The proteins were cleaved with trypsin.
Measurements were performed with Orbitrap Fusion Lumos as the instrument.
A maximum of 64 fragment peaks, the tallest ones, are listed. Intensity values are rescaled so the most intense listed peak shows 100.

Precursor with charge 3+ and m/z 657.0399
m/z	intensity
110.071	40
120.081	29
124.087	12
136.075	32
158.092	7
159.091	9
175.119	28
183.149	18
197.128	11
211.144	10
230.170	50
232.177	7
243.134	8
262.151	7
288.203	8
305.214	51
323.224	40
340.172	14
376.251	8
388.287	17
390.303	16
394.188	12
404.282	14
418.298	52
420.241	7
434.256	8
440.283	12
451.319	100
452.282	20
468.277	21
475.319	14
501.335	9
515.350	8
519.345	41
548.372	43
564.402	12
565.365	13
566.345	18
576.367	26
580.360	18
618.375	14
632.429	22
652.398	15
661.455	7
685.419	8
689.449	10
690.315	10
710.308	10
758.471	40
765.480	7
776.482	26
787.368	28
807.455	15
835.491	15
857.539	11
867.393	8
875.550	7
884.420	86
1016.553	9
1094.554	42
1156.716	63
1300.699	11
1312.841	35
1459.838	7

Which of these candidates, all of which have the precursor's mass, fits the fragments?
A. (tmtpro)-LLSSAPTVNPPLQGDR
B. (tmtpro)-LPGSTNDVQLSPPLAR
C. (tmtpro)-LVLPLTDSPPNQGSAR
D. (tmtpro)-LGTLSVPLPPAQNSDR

Answer: D
Matched b and y ions stand at 3 for A, 3 for B, 2 for C and 12 for D.

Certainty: 0.99
Marked peaks: 158.092 y1-NH3, 175.119 y1, 305.214 tag ion, 390.303 a1, 394.188 y7^2, 418.298 b1, 475.319 b2, 548.372 a3, 576.367 b3, 661.455 a4, 689.449 b4, 690.315 y6, 758.471 b5-H2O, 776.482 b5, 787.368 y7, 857.539 b6-H2O, 867.393 y8-NH3, 875.550 b6, 884.420 y8, 1094.554 y10